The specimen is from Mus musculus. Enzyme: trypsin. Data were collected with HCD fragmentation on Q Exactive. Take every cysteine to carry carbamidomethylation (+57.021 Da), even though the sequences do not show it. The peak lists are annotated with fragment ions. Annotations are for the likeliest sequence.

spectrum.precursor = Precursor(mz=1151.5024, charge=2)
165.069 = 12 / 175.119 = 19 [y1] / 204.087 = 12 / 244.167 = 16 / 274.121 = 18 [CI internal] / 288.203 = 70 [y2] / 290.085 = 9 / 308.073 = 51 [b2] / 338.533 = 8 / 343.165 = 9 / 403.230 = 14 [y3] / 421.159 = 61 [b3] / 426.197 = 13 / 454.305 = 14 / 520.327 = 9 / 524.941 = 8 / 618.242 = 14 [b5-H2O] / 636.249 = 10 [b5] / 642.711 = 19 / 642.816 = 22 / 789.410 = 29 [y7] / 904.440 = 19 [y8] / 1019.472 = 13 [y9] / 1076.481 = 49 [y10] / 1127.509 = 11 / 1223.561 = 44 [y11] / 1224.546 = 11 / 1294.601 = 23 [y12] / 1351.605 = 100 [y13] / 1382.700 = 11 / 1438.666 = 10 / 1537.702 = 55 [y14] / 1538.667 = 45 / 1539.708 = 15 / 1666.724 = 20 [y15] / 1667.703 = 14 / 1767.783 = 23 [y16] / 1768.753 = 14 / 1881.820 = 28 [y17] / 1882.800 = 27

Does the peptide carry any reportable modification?
Yep: oxidation on M1.

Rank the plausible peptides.
* M[Oxidation]CINTEWGAFGDDGSLEDIR (almost certain)

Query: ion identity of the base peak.
The peak at m/z 1351.605 belongs to y13, i.e. the last 13 residues (GAFGDDGSLEDIR), charge 1+.

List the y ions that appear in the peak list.
y1, y2, y3, y7, y8, y9, y10, y11, y12, y13, y14, y15, y16 and y17.

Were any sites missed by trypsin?
Missed sites: 0.

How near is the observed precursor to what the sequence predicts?
Theoretical m/z = 1151.4912, thus error = +9.7 ppm.